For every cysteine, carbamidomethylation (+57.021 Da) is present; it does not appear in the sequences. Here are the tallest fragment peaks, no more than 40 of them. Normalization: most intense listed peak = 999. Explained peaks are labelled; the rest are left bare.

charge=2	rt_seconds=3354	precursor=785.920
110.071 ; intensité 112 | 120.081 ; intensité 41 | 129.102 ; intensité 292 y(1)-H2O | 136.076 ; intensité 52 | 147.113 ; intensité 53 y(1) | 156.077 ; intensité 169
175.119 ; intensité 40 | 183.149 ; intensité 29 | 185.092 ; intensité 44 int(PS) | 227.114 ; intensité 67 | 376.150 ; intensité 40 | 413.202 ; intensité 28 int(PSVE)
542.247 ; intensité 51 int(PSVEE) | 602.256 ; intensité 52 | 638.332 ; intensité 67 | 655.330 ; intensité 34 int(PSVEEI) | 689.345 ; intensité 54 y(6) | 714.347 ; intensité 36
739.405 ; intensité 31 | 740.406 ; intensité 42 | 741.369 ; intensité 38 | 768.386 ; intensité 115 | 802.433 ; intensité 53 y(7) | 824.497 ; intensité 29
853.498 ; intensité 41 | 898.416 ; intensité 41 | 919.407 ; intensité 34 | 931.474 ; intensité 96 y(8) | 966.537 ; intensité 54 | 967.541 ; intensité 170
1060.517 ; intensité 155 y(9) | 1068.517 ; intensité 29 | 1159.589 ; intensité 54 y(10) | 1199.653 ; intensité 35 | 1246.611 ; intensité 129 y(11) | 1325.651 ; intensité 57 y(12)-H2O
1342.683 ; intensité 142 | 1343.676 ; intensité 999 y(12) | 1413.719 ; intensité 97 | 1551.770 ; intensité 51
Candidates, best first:
* KVPSVEEIQDAVEK | 0.99
Matched intensity: 56%
Cleavages seen: 8 of 13
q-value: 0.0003
Observed mass: 1569.825 Da
Stretches of unproven order: K1-V2, Q9-E13

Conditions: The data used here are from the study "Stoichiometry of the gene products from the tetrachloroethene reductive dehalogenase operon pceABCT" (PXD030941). Peptides were produced with trypsin as the protease. Mass spectrometer used: Orbitrap Exploris 480.